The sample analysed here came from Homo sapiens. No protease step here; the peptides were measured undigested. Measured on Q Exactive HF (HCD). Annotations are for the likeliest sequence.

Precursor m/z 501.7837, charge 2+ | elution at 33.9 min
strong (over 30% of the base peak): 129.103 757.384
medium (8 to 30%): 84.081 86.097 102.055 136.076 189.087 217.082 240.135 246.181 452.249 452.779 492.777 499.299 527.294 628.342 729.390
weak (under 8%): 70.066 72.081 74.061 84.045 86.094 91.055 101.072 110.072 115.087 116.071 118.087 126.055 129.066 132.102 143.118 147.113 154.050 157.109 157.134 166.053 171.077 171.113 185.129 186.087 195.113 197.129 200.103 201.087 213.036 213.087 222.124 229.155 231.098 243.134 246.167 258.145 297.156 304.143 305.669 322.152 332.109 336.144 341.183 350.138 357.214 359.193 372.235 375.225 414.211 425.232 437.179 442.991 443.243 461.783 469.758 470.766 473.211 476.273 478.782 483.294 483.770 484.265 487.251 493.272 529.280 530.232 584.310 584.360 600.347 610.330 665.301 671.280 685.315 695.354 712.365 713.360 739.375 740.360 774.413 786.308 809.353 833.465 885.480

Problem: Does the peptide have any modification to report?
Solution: Nope.

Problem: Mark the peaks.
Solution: 118.087 y1 +V; 246.181 y2 +K; 375.225 y3 +E; 476.273 y4 +T; 414.211 b4; 527.294 b5 +I; 628.342 b6 +T; 757.384 b7 +E; 885.480 b8 +K; 443.243 b8 2+; 229.155 y2-NH3; 357.214 y3-H2O; 610.330 b6-H2O; 305.669 b6-H2O 2+; 739.375 b7-H2O; 740.360 b7-NH3; 499.299 a5; 600.347 a6; 729.390 a7; 492.777 parent-H2O 2+; 493.272 parent-NH3 2+; 341.183 internal TEK-H2O; 359.193 internal TEK; 72.081 Imm-V; 74.061 Imm-T; 84.045 Imm-E-H2O; 84.081 Imm-K-NH3; 86.097 Imm-L/I; 102.055 Imm-E

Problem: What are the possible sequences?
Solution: REAGITEKV
Posterior probability: 0.99

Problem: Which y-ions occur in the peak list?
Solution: y1, y2, y3 and y4.

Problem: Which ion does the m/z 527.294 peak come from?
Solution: The peak at m/z 527.294 is b5: the first 5 residues (REAGI), charge 1+.

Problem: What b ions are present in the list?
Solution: b4, b5, b6, b7 and b8.

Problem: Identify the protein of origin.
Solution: Triosephosphate isomerase (TPI1, P60174), residues 135 to 143.